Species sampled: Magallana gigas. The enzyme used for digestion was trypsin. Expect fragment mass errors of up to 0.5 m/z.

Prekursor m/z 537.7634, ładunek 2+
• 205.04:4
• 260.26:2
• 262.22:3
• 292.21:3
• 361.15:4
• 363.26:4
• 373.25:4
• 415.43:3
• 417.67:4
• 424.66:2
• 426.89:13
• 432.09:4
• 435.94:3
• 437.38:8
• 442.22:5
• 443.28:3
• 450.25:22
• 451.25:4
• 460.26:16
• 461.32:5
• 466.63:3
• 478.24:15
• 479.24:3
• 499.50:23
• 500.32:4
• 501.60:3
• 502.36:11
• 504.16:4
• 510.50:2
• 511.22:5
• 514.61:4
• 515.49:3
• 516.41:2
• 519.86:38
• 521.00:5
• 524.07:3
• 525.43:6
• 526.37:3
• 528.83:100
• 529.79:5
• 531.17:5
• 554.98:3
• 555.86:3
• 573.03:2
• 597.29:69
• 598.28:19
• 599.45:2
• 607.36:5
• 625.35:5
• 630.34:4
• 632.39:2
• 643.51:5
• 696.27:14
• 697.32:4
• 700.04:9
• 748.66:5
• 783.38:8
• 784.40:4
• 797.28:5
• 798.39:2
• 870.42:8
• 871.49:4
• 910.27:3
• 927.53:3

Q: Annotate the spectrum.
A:
262.22: y2
363.26: y3
450.25: y4
597.29: y5
696.27: y6
783.38: y7
870.42: y8
927.53: y9
205.04: b2
292.21: b3
478.24: b5
625.35: b6
426.89: y8-H2O++
361.15: b4-H2O
460.26: b5-H2O
607.36: b6-H2O
528.83: parent-H2O++
451.25: y4 M+1
461.32: b5-H2O M+1
479.24: b5 M+1
598.28: y5 M+1
697.32: y6 M+1
784.40: y7 M+1
871.49: y8 M+1

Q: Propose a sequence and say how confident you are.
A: FGSSVFSTSR
Probability: 0.99
Could also be: none in contention

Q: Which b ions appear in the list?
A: b2, b3, b5 and b6.

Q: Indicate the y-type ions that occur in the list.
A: y2, y3, y4, y5, y6, y7, y8 and y9.

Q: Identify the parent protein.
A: Uncharacterized protein (CGI_10004861, K1PX79), residues 342 to 351 (shared; other genes: 1).

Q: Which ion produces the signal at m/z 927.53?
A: Assignment for m/z 927.53: y9, i.e. the last 9 residues (GSSVFSTSR), charge 1+.